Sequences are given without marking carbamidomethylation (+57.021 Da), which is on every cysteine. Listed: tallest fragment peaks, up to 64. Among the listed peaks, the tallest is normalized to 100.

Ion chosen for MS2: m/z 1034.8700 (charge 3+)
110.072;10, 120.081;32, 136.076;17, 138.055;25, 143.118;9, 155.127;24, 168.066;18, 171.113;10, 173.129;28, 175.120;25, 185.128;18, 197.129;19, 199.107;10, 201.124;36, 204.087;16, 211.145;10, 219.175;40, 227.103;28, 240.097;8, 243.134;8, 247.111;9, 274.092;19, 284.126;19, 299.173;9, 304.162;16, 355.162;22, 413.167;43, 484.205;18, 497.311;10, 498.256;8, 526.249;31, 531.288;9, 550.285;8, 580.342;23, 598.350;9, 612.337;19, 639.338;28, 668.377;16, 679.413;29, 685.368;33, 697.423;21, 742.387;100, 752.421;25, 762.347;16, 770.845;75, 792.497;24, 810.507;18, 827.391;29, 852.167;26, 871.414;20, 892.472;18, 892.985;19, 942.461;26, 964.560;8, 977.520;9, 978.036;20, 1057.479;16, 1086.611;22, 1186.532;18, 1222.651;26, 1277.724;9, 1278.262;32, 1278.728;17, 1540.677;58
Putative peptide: TVLGQVVLPGEELLLPEQEDAEGPGGAVER at M+1 (confidence 90%)
Share of listed intensity explained: 63% | Bond coverage: 16 of 29 | From protein: Exosome complex component RRP40 (EXOSC3, Q9NQT5) | Location: 22-51 | Measured neutral mass: 3101.588 Da (M+1 peak)
Interpreted peaks: 175.120 y1 +R | 304.162 y2 +E | 531.288 y5 +GAV | 685.368 y7 +PG | 742.387 y8 +G | 871.414 y9 +E | 942.461 y10 +A | 1057.479 y11 +D | 1186.532 y12 +E | 1540.677 y15 +PEQ | 770.845 y15^2+ | 827.391 y16^2+ +L | 201.124 b2 +TV | 598.350 b6 | 697.423 b7 +V | 810.507 b8 +L | 1222.651 b12 | 762.347 y15-NH3^2+ | 580.342 b6-H2O | 679.413 b7-H2O | 792.497 b8-H2O | 173.129 a2 | 143.118 internal-LG-CO | 171.113 internal-LG | 199.107 internal-PE-CO | 211.145 internal-LP | 227.103 internal-PE | 243.134 internal-EL | 284.126 internal-PGE | 299.173 internal-LGQ | 355.162 internal-PEQ | 413.167 internal-PGEE | 484.205 internal-PEQE | 526.249 internal-PGEEL | 639.338 internal-PGEELL

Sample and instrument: The sample derives from Homo sapiens. The sample: material: formalin-fixed paraffin-embedded tumor tissue; clinical group: diffuse large B-cell lymphoma; mixed: patient tumor and super-SILAC cell line standard; extract: tryptic peptides, strong anion exchange fractionation. Digestion of the proteins employed trypsin. The technique used to fragment the peptides was HCD.